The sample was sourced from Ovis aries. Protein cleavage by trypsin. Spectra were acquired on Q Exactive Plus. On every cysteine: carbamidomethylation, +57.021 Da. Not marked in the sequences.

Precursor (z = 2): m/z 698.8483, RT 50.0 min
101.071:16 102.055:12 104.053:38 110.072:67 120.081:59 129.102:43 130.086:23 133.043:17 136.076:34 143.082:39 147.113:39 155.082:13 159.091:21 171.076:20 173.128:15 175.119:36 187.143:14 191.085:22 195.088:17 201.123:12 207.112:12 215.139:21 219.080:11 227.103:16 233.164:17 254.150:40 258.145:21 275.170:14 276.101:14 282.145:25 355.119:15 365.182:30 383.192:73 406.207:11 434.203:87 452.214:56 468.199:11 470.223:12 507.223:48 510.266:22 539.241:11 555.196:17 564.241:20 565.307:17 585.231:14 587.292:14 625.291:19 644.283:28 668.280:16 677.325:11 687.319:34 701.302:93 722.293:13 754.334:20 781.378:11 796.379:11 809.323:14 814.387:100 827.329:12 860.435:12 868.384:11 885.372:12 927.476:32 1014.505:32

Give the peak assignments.
147.113 = y1 +K; 507.223 = y4 +CAE; 644.283 = y5 +H; 701.302 = y6 +G; 814.387 = y7 +L; 927.476 = y8 +I; 1014.505 = y9 +S; 282.145 = b3 +(-17.03)-QGI; 383.192 = b4 +T; 470.223 = b5 +S; 129.102 = y1-H2O; 130.086 = y1-NH3; 258.145 = y2-H2O; 796.379 = y7-H2O; 365.182 = b4-H2O; 452.214 = b5-H2O; 254.150 = a3; 173.128 = internal SI-CO; 187.143 = internal IT-CO; 195.088 = internal GH; 201.123 = internal SI; 215.139 = internal IT; 355.119 = internal GHC; 468.199 = internal LGHC; 101.071 = Imm-Q; 102.055 = Imm-E; 110.072 = Imm-H; 133.043 = Imm-C(cam)

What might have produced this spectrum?
(-17.03)-QGITSILGHCAEK
Reliability: near certain, 99%

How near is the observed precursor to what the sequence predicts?
m/z calculated: 698.8481. Resulting error: +0.3 ppm.

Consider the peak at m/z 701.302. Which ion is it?
At m/z 701.302: y6, corresponding to the last 6 residues (GHCAEK), charge 1+.

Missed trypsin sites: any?
Count: 0.

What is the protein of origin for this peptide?
Maestro heat like repeat family member 2B (MROH2B, A0AC11B5U8), residues 651 to 663 (not unique: other genes encoding it, 1).